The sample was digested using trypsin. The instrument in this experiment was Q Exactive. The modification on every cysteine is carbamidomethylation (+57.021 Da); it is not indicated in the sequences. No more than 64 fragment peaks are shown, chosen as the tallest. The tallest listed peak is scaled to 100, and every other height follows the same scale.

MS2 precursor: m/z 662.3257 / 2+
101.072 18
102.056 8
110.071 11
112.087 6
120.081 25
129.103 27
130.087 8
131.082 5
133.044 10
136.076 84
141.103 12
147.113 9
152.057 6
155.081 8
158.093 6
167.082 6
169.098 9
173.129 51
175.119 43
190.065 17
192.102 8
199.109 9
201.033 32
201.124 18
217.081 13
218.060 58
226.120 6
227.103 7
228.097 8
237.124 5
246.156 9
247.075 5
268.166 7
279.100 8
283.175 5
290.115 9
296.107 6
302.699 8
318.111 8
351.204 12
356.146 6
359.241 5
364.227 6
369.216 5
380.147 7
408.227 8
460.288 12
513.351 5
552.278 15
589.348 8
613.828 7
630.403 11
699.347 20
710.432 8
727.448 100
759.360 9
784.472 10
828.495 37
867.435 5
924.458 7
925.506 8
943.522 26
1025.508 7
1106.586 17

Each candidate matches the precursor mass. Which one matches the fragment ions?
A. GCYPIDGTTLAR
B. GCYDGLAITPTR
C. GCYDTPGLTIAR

GCYDTPGLTIAR, option C. The number of matched b and y ions is 7 for A, 5 for B and 10 for C.

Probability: 0.90
Annotated peaks: 727.448 [y7], 136.076 [imm Y], 218.060 [b2], 175.119 [y1], 828.495 [y8], 943.522 [y9], 190.065 [a2], 1106.586 [y10], 217.081 [int(DT)], 460.288 [y4], 133.044 [imm C(cam)], 246.156 [y2], 199.109 [int(TP)], 155.081 [int(PG)], 925.506 [y9-H2O], 279.100 [int(YD)], 380.147 [int(YDT)], 268.166 [int(PGL)], 158.093 [y1-NH3], 364.227 [y7 2+], 112.087 [imm R-NH3], 359.241 [y3], 369.216 [int(TPGL)]